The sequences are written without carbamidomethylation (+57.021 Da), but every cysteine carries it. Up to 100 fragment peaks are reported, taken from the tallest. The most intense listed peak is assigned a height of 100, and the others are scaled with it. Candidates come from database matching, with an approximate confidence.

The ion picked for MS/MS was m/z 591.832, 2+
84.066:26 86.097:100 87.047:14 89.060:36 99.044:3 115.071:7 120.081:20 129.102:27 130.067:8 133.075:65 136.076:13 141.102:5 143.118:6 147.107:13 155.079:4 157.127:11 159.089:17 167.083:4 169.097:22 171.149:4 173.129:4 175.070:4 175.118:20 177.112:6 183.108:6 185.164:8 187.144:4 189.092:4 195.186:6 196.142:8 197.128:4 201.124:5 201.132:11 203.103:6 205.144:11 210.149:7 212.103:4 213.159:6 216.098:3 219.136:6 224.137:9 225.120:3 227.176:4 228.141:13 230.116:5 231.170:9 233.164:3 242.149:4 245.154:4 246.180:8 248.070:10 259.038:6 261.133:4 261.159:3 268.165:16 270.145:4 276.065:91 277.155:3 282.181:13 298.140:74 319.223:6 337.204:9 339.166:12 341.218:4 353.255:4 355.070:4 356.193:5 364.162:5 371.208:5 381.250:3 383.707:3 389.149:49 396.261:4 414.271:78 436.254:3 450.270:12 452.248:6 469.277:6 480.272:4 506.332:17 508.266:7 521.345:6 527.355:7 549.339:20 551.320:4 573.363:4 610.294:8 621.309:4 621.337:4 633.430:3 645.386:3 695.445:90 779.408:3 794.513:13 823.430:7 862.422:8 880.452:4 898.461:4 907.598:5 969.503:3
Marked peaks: 246.180 -> y2; 414.271 -> y4; 527.355 -> y5; 695.445 -> y7; 794.513 -> y8; 907.598 -> y9; 276.065 -> b2; 389.149 -> b3; 129.102 -> y1-H2O; 396.261 -> y4-H2O; 248.070 -> a2; 268.165 -> int(VPA); 282.181 -> int(PAL); 381.250 -> int(LVPA); 450.270 -> int(PALPA); 549.339 -> int(PALPAV); 86.097 -> immonium L/I
Suggested sequence: DCLVPALPAVK, very strong
Mods: only the fixed ones; Chemical formula: C53H91N13O15S; Monoisotopic mass: 1181.6478 Da; Matched intensity: 43%; Cleavages seen: 6 of 10; Precursor neutral mass: 1181.649 Da; Order taken from the database: D1-C2, P5-A6, P8-A9, V10-K11

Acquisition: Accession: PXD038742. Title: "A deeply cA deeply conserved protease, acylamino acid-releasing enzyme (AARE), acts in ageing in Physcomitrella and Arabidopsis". The study examines the role of acylamino acid-releasing enzymes (AARE), proteases acting on oxidized proteins, in plant ageing in the moss Physcomitrella and in Arabidopsis. Proteomics here covers immunoprecipitations of Citrine-tagged PpAARE isoforms from Physcomitrella protonema to identify the tagged protein and its interaction partners, including other AARE isoforms. Recorded for this sample: organism: Physcomitrella patens. Protein digestion was performed with trypsin. Instrument = Q Exactive.